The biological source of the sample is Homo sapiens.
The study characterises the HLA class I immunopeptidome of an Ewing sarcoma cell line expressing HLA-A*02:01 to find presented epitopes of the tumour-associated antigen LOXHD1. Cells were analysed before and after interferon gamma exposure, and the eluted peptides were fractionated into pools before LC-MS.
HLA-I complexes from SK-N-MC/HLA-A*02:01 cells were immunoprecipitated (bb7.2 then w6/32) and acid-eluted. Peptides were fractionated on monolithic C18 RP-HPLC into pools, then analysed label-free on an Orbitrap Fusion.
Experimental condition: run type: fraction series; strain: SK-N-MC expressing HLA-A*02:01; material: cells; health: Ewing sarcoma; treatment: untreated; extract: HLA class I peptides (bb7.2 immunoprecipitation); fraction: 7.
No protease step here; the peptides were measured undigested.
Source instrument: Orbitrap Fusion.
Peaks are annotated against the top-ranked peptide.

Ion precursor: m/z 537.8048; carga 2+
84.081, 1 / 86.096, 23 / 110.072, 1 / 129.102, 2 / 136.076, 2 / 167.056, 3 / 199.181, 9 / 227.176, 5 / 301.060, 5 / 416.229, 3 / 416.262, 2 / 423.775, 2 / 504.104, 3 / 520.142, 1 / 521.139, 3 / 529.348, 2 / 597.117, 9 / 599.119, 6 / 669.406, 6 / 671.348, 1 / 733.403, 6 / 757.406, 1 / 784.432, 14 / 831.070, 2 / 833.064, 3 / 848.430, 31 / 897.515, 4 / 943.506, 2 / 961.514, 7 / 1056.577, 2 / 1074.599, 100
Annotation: 1074.599 [precursor], 848.430 [y7], 86.096 [imm(L/I)], 784.432 [y7-CH4SO], 199.181 [a2], 961.514 [y8], 669.406 [y6-CH4SO], 733.403 [y6], 227.176 [b2], 897.515 [y8-CH4SO], 416.262 [y3], 529.348 [y4], 943.506 [b8]
Candidate: ILDGM(+15.99)IRQL (secure, 99%)
Modified residues: oxidation on M5 | Formula: C46H83N13O14S | Species: Homo sapiens | Measured neutral mass: 1073.595 Da | Order taken from the database: G4-M5, R7-Q8